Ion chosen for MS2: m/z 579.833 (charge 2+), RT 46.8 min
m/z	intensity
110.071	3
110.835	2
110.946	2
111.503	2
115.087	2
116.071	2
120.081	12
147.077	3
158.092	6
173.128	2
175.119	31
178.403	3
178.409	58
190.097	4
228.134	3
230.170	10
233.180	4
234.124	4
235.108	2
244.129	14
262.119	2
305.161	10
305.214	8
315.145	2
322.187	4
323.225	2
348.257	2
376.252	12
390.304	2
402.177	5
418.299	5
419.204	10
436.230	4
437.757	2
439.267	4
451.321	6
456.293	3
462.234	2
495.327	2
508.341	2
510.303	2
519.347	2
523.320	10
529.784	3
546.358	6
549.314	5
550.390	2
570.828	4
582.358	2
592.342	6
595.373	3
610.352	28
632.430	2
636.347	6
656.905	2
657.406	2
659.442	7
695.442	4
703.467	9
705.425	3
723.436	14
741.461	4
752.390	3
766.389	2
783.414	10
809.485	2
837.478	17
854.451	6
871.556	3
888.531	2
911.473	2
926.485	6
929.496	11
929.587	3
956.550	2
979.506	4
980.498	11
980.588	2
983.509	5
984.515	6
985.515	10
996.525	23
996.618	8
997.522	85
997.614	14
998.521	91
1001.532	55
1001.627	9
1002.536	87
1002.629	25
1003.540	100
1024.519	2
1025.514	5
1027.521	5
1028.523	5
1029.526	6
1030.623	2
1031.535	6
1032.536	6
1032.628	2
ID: (+304.21)-AFSINFR
Match confidence: 99%
Runners-up: none
Formula: C48[13C]7H84N12[15N]2O13 | Calculated mass: 1157.6518 Da | Intensity explained: 21% | Cleavages seen: 6 of 6 | Observed mass: 1157.651 Da | Order taken from the database: none
Peak assignments:
175.119 y(1)
610.352 b(3)
837.478 b(5)
723.436 b(4)
120.081 imm(F)
376.252 b(1)
783.414 y(6)
305.161 y(2)-NH3
523.320 b(2)
419.204 y(3)-NH3
305.214 intact tag
636.347 y(5)
592.342 b(3)-H2O
158.092 y(1)-NH3
549.314 y(4)
322.187 y(2)
436.230 y(3)
695.442 a(4)
570.828 parent-H2O^2
705.425 b(4)-H2O
582.358 a(3)
348.257 a(1)
766.389 y(6)-NH3
495.327 a(2)
809.485 a(5)

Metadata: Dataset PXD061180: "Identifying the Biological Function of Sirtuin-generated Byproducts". The sample derives from Homo sapiens. Sample conditions: strain: HCT116; material: cell lysate; extract: soluble fraction after 48-58 °C heat gradient; multiplexed treatments: water control, O-acetyl-ADP-ribose, ADP-ribose, nicotinamide, NAD, AMP (1 mM each). The proteins were cleaved with trypsin. The fragmentation method was HCD, and the measurements were made on Orbitrap Fusion Lumos.